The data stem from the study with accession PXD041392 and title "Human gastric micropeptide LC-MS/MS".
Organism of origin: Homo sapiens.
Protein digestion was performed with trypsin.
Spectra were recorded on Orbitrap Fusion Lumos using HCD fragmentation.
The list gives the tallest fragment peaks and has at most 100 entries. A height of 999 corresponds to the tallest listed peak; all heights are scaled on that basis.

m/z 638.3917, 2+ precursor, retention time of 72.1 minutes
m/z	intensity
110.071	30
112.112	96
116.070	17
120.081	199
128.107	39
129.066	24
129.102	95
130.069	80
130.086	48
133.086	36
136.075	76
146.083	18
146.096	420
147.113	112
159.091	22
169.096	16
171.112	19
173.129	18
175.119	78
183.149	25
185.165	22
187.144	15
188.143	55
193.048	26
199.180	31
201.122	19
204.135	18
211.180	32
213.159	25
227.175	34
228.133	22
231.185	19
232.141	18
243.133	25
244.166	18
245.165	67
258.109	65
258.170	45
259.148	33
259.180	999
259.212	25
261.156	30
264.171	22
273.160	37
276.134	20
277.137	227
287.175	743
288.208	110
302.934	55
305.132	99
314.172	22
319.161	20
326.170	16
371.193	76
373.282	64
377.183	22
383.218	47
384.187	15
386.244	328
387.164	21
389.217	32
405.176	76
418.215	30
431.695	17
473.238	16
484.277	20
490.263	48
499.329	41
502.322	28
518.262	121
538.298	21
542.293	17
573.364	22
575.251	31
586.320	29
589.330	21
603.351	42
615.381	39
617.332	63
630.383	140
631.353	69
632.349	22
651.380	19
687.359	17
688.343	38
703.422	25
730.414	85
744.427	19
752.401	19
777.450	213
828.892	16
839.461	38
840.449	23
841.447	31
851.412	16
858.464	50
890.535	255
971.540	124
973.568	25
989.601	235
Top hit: (+26.02)-LFVLFGAEILK (0.85); alternatively something unlisted (0.15)
Calculated mass: 1274.7638 Da
Share of listed intensity explained: 56%
Bond coverage: 8 of 10
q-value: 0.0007
Source protein: Transaldolase (TALDO1, P37837)
Taxon: Homo sapiens
Measured neutral mass: 1274.769 Da
Residues whose order the peaks leave open: L1-F2
Fragment annotation:
  112.112 a1
  120.081 F immonium
  129.066 internal-GA
  129.102 y1-H2O
  130.086 y1-NH3
  147.113 y1
  185.165 internal-VL-CO
  199.180 internal-IL-CO
  213.159 internal-VL
  227.175 internal-IL
  243.133 internal-EI
  258.109 internal-GAE
  259.180 a2
  276.134 internal-FGA
  287.175 b2
  314.172 internal-AEI
  371.193 internal-GAEI
  373.282 y3
  386.244 b3
  389.217 internal-LFGA
  405.176 internal-FGAE
  499.329 b4
  502.322 y4
  573.364 y5
  630.383 y6
  703.422 b6
  777.450 y7
  890.535 y8
  989.601 y9